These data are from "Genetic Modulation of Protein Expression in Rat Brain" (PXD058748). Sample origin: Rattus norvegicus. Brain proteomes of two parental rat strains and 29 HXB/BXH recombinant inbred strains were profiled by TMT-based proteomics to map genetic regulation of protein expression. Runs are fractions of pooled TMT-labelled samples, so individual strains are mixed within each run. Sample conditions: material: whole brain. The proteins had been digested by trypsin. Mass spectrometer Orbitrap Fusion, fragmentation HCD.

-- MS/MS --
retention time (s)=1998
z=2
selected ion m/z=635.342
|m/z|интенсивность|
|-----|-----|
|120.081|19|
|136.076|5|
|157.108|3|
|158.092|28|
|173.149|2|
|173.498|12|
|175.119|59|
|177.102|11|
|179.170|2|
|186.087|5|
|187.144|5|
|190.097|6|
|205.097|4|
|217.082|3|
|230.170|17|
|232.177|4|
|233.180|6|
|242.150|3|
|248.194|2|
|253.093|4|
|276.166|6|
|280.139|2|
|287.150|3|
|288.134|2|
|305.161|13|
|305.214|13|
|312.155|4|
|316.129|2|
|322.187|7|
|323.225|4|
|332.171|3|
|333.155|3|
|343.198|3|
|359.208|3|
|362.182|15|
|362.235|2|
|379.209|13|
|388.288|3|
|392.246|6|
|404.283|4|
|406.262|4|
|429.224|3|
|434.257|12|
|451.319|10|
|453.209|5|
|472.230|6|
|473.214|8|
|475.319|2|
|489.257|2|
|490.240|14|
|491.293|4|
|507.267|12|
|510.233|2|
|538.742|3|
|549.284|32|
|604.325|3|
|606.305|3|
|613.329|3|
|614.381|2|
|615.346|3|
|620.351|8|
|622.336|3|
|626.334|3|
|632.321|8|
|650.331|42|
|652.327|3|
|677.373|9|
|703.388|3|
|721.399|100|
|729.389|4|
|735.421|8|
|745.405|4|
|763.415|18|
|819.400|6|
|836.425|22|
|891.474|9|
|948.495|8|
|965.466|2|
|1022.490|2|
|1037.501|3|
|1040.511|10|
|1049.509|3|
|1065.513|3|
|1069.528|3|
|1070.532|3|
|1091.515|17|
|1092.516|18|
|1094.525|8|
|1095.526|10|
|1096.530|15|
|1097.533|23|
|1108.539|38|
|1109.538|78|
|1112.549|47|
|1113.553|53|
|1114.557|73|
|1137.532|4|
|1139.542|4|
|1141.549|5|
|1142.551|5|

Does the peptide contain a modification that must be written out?
Affirmative: a TMTpro tag on the N-terminus.

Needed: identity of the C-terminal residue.
R = arginine.

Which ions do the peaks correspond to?
120.081 → F immonium
157.108 → y1-H2O
158.092 → y1-NH3
175.119 → y1
177.102 → internal-GF-CO
186.087 → internal-QG
205.097 → internal-GF
217.082 → internal-DT
242.150 → internal-IQ
305.161 → y2-NH3
305.214 → intact tag
322.187 → y2
333.155 → internal-QGF
343.198 → internal-TIQ
362.182 → y3-NH3
379.209 → y3
406.262 → a1
434.257 → b1
489.257 → y4-H2O
490.240 → y4-NH3
507.267 → y4
549.284 → b2
620.351 → y5
622.336 → a3
626.334 → parent-H2O 2+
632.321 → b3-H2O
650.331 → b3
703.388 → y6-H2O
721.399 → y6
735.421 → a4
745.405 → b4-H2O
763.415 → b4
819.400 → y7-NH3
836.425 → y7
891.474 → b5
948.495 → b6

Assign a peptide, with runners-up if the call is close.
[TMTpro]-EDTIQGFR (very strong, 99%)

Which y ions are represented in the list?
y1, y2, y3, y4, y5, y6 and y7.